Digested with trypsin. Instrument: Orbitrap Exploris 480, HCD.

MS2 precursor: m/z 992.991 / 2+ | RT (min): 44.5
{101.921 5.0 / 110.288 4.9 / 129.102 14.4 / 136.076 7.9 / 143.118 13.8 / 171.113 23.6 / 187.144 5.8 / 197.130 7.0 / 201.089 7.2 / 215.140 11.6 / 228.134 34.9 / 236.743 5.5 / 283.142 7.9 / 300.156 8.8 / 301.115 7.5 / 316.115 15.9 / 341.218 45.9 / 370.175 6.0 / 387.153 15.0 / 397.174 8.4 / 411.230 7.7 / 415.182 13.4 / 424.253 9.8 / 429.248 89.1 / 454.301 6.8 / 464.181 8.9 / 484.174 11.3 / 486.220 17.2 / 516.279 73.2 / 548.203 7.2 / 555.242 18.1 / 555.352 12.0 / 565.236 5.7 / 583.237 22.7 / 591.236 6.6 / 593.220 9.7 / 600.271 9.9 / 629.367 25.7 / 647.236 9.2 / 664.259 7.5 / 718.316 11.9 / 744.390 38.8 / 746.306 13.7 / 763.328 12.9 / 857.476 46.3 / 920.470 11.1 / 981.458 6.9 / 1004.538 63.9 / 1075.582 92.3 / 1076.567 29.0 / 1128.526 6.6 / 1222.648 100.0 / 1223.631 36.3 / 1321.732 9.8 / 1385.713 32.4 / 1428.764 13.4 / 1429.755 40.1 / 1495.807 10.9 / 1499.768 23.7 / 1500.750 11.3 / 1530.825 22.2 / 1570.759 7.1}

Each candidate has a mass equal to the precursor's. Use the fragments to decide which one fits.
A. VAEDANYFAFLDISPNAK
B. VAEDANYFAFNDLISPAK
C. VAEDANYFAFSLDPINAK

A fits best. Matched b and y ions: 15 for A, 13 for B and 13 for C.

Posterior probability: 99%
Peak identities:
ion	m/z
y1-H2O	129.102
immonium Y	136.076
a2	143.118
b2	171.113
internal AE	201.089
internal PNA	283.142
b3	300.156
internal DAN	301.115
internal AED	316.115
internal SPNA	370.175
internal AEDA	387.153
b4-H2O	397.174
b4	415.182
y4	429.248
internal DANY	464.181
b5	486.220
y5	516.279
b6-NH3	583.237
y6	629.367
y7	744.390
b7-NH3	746.306
b7	763.328
y8	857.476
y9	1004.538
y10	1075.582
y11	1222.648
y12	1385.713
y13	1499.768